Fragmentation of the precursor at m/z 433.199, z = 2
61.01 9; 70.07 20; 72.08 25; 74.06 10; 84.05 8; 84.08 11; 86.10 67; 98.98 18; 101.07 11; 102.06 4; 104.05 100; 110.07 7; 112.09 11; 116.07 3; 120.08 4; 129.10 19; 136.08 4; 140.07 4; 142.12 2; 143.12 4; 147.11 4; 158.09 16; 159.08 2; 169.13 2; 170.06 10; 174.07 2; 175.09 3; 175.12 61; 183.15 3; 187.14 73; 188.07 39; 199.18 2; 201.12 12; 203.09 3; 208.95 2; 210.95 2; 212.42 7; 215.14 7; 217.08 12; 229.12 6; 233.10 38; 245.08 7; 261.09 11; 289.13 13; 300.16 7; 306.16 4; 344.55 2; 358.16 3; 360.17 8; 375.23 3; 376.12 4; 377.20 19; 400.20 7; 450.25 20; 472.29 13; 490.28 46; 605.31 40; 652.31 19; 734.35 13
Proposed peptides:
- MEDIAMR (confidence 99%)
Modifications: none
Molecular formula: C34H60N10O12S2
Monoisotopic mass: 864.3834 Da
Explained intensity: 58%
Order taken from the database: none
Matched peaks: 84.05 imm(E-H2O) | 86.10 imm(L/I) | 102.06 imm(E) | 104.05 imm(M) | 112.09 imm(R-NH3) | 158.09 y1-NH3 | 175.09 int. AM-CO | 175.12 y1 | 201.12 int. DI-CO | 203.09 int. AM | 217.08 int. ED-CO | 229.12 int. DI | 233.10 a2 | 245.08 int. ED | 261.09 b2 | 289.13 y2-NH3 | 300.16 int. DIA | 306.16 y2 | 358.16 int. EDI | 360.17 y3-NH3 | 376.12 b3 | 377.20 y3 | 490.28 y4 | 605.31 y5 | 734.35 y6

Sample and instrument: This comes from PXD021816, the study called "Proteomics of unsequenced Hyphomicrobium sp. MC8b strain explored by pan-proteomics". The analysed material came from Hyphomicrobium sp. MC8b. Sample details: strain: MC8b; material: cells; medium: mineral minimal medium; time: exponential phase; genome: PRJEB40967. The proteins had been digested by trypsin. Acquisition instrument: Q Exactive HF.